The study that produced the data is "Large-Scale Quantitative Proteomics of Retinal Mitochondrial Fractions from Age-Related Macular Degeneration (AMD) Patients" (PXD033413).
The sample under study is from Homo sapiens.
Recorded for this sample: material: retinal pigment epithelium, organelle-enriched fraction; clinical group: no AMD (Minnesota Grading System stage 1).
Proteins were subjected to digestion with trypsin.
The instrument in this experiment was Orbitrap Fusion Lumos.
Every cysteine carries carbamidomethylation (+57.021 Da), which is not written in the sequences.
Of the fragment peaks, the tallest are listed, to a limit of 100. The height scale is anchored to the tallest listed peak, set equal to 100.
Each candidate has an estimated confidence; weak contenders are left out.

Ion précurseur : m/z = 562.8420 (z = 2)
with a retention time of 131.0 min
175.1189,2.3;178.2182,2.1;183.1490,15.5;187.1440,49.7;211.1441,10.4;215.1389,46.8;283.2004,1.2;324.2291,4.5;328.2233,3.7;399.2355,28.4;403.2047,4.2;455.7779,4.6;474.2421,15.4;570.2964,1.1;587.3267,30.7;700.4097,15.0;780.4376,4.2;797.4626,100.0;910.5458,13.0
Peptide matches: {"TLLPLLANNR": "99%"}
Chemical formula: C50H89N15O14
Mass error: -1.7 ppm
Backbone bonds with an ion: 7 of 9
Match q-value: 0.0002
From protein: S-arrestin (SAG, P10523)
Taxon: Homo sapiens
Neutral mass: 1123.669 Da
Order not shown by the fragments: T1-L2
Labelled peaks: 175.12 (y1), 403.20 (y3), 474.24 (y4), 587.33 (y5), 700.41 (y6), 797.46 (y7), 399.24 (y7^2), 910.55 (y8), 455.78 (y8^2), 215.14 (b2), 328.22 (b3), 570.30 (y5-17), 780.44 (y7-17), 187.14 (a2), 183.15 (internal LP-28), 211.14 (internal LP), 324.23 (internal LLP)